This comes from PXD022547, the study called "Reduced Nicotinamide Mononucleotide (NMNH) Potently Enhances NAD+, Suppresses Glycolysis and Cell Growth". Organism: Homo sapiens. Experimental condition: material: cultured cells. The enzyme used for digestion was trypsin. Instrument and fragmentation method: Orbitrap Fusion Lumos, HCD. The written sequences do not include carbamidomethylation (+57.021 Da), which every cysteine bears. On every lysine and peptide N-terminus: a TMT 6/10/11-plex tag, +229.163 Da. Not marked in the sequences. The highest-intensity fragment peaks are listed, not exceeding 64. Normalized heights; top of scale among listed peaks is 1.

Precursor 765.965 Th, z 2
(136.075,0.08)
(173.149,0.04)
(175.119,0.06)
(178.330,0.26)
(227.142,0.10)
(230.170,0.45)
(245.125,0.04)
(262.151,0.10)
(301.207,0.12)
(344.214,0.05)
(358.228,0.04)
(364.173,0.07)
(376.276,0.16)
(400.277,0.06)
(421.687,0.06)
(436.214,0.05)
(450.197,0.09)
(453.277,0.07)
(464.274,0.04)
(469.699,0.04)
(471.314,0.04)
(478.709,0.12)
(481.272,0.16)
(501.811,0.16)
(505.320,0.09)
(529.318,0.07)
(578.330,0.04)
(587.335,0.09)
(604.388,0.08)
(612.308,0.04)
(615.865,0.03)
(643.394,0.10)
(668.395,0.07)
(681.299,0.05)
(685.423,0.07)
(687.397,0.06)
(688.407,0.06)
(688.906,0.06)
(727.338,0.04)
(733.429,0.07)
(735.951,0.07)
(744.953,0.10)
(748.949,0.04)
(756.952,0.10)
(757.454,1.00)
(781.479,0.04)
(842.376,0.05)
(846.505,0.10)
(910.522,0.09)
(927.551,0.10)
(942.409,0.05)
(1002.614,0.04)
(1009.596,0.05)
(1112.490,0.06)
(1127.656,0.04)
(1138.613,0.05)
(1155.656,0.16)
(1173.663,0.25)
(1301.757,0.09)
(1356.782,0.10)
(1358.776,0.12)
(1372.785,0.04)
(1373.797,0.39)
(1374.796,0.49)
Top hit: AVERLEVEK - 0.99
Formula: C62[13C]8H121N15[15N]2O20; Theoretical neutral mass: 1529.9183 Da; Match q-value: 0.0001; Taxon: Homo sapiens; Stretches of unproven order: none
Fragment annotation: 376.276 y1; 505.320 y2; 604.388 y3; 733.429 y4; 846.505 y5; 1002.614 y6; 501.811 y6++; 615.865 y8++; 301.207 b1; 400.277 b2; 529.318 b3; 685.423 b4; 927.551 b6; 464.274 b6++; 1155.656 b8; 578.330 b8++; 668.395 b4-NH3; 781.479 b5-NH3; 910.522 b6-NH3; 1009.596 b7-NH3; 1127.656 a8; 756.952 p-H2O++; 757.454 p-NH3++; 230.170 intact tag